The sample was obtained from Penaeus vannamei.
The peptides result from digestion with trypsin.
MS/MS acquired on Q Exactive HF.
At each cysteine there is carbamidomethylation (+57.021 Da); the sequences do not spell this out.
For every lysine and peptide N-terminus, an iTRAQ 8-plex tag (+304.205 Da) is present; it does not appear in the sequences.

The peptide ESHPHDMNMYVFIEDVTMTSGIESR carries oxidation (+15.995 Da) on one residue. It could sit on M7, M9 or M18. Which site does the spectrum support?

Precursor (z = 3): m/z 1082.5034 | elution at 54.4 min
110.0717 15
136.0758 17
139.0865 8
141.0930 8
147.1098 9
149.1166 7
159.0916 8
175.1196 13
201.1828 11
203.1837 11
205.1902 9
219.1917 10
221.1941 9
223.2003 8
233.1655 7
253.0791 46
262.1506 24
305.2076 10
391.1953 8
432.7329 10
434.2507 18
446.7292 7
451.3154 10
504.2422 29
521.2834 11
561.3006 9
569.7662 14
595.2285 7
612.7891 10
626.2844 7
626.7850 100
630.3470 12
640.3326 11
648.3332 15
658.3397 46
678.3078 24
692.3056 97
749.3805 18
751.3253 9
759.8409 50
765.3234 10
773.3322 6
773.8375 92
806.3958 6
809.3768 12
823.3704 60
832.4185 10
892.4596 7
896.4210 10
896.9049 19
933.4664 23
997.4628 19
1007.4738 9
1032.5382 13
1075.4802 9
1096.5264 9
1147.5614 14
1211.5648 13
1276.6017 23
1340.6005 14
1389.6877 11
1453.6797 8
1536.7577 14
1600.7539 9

Take b9²⁺ at 692.3056, b10²⁺ at 773.8375 and b11²⁺ at 823.3704: this evidence fits M18 and not M9. Checked against b8²⁺ at 626.7850, b9²⁺ at 692.3056 and b10²⁺ at 773.8375: M18 fits, no fit for M7. The site is M18, and the peptide is written ESHPHDMNMYVFIEDVTM(ox)TSGIESR.

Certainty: very strong, 99%
Identified fragments: 175.12 (y1 +R) | 262.15 (y2 +S) | 391.20 (y3 +E) | 561.30 (y5 +GI) | 648.33 (y6 +S) | 749.38 (y7 +T) | 896.42 (y8 +M(ox)) | 997.46 (y9 +T) | 1096.53 (y10 +V) | 1211.56 (y11 +D) | 1340.60 (y12 +E) | 1453.68 (y13 +I) | 1600.75 (y14 +F) | 434.25 (b1 +E) | 521.28 (b2 +S) | 658.34 (b3 +H) | 892.46 (b5 +PH) | 446.73 (b5²⁺) | 1007.47 (b6 +D) | 504.24 (b6²⁺) | 569.77 (b7²⁺ +M) | 626.79 (b8²⁺ +N) | 692.31 (b9²⁺ +M) | 773.84 (b10²⁺ +Y) | 823.37 (b11²⁺ +V) | 896.90 (b12²⁺ +F) | 1075.48 (b15²⁺ +IED) | 832.42 (y8-CH4SO) | 933.47 (y9-CH4SO) | 1147.56 (y11-CH4SO) | 1276.60 (y12-CH4SO) | 1389.69 (y13-CH4SO) | 1536.76 (y14-CH4SO) | 640.33 (b3-H2O) | 765.32 (b10-NH3²⁺) | 630.35 (a3) | 595.23 (int PHDMN) | 110.07 (H immonium) | 136.08 (Y immonium)